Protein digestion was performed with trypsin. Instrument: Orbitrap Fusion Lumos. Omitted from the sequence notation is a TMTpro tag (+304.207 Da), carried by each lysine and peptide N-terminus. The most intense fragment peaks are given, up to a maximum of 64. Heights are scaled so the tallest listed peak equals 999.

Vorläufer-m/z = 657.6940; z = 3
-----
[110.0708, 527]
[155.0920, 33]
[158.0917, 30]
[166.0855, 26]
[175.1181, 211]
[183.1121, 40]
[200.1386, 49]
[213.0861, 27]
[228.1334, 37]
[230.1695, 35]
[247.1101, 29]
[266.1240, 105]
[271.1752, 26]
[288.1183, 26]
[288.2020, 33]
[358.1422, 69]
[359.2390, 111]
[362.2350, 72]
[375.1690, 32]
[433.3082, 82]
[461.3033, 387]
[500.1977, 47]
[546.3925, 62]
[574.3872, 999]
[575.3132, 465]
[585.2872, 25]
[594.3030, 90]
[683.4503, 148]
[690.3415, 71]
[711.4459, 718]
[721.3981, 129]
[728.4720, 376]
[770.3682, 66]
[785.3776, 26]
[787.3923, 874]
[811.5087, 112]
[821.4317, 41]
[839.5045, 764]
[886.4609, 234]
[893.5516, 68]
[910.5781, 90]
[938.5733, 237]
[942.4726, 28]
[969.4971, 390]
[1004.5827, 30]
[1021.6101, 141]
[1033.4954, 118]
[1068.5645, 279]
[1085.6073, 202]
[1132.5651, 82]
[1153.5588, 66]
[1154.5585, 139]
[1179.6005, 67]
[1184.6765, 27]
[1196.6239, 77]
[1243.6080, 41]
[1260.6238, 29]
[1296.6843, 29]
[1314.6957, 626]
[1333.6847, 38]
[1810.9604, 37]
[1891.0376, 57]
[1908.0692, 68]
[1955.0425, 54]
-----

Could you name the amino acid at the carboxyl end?
Arginine (R)

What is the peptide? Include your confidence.
GVLHQVM[Oxidation]VPDSEALR, almost certain

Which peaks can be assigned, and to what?
574.39	b_3
787.39	y_7
839.50	b_5
711.45	b_4
110.07	imm(H)
575.31	y_5
969.50	y_9-CH4SO
461.30	b_2
1068.56	y_10-CH4SO
938.57	b_6
886.46	y_8
175.12	y_1
1085.61	b_7
683.45	a_4
1021.61	b_7-CH4SO
1033.50	y_9
811.51	a_5
359.24	y_3
266.12	int(HQ)
910.58	a_6
433.31	a_2
1132.57	y_10
1196.62	y_11-CH4SO
362.24	b_1
690.34	y_6
770.37	y_7-NH3
546.39	a_3
200.14	int(QV-CO)
500.20	int(PDSEA)
1333.68	y_12-CH4SO
228.13	int(QV)
288.20	y_2
375.17	int(QVM[Oxidation])
158.09	y_1-NH3
247.11	int(VM[Oxidation])
1260.62	y_11
213.09	int(PD)
1184.68	b_8
288.12	int(SEA)
271.18	y_2-NH3

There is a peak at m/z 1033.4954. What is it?
m/z 1033.4954: y_9, the last 9 residues (MVPDSEALR), charge 1+.

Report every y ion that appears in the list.
y1, y2, y3, y5, y6, y7, y8, y9, y10 and y11.

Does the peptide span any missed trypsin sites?
There are none.